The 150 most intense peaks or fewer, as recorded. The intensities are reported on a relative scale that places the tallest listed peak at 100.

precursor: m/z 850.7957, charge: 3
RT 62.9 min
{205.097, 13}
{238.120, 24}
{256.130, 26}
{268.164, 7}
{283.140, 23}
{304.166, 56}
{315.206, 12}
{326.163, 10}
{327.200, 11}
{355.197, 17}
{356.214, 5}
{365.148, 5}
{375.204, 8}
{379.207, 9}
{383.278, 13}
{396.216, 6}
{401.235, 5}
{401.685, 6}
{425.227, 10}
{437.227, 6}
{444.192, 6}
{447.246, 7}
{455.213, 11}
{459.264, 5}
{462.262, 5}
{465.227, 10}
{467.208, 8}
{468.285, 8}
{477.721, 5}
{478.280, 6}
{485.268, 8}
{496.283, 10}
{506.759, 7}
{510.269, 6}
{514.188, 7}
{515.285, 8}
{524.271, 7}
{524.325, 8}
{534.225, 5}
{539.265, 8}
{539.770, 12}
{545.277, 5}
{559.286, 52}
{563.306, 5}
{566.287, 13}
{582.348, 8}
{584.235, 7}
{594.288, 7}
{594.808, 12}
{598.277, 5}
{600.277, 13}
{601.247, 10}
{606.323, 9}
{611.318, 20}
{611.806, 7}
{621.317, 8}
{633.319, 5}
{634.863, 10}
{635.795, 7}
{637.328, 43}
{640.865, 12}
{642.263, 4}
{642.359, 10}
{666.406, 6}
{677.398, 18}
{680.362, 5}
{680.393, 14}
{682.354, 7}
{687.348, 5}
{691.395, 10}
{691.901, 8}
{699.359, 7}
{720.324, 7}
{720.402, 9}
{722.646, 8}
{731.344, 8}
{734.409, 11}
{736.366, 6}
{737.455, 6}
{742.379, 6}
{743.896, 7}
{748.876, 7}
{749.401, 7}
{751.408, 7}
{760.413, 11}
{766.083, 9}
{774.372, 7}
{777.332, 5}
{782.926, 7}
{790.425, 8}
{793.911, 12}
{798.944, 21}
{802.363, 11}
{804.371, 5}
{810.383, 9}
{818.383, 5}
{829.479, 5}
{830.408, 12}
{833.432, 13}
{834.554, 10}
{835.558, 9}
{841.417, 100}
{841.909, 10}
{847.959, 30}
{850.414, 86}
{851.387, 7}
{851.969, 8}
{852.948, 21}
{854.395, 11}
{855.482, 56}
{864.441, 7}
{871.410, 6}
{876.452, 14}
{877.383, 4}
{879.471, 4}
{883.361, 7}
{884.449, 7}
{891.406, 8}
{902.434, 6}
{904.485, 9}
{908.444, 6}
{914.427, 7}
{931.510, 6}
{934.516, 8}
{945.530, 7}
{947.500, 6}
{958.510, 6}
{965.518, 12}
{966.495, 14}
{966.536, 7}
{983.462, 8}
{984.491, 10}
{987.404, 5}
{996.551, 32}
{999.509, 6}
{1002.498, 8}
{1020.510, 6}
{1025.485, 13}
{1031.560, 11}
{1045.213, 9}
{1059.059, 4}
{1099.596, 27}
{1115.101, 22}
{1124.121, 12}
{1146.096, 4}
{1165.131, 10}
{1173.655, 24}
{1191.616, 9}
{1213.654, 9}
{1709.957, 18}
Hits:
* ILRPGLAITEM[Oxidation]AVSQLPGQPSAVW (prob. 90%)
Molecular formula: C115H188N30O33S; Calculated monoisotopic mass: 2549.3676 Da; Precursor error: -0.9 ppm; Intensity explained: 33%; Bond coverage: 10 of 23; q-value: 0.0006; Precursor neutral mass: 2549.365 Da
Assignments:
ion	m/z
y1	205.10
internal-PSA-H2O	238.12
internal-PSA	256.13
internal-PGL	268.16
internal-PGQ	283.14
y2	304.17
internal-PSAV	355.20
y3	375.20
b3	383.28
y5	559.29
y6	687.35
b13^2	691.40
b13^2 iso1	691.90
b15-NH3^2	790.43
b15^2	798.94
b8	834.55
b8 iso1	835.56
y8	841.42
b16^2	855.48
b19^2	996.55
b22-H2O^2	1115.10
b22^2	1124.12
b23-NH3^2	1165.13
b23^2	1173.66
b16	1709.96

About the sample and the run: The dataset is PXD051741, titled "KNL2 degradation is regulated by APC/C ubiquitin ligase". The sample was prepared from Arabidopsis thaliana. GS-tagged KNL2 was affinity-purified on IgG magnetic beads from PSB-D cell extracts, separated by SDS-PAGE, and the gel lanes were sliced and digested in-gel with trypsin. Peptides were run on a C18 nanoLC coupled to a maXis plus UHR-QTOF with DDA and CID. Sample conditions: extract: IgG bead affinity purification, in-gel tryptic digest. enzyme=trypsin. Instrument of acquisition: maXis.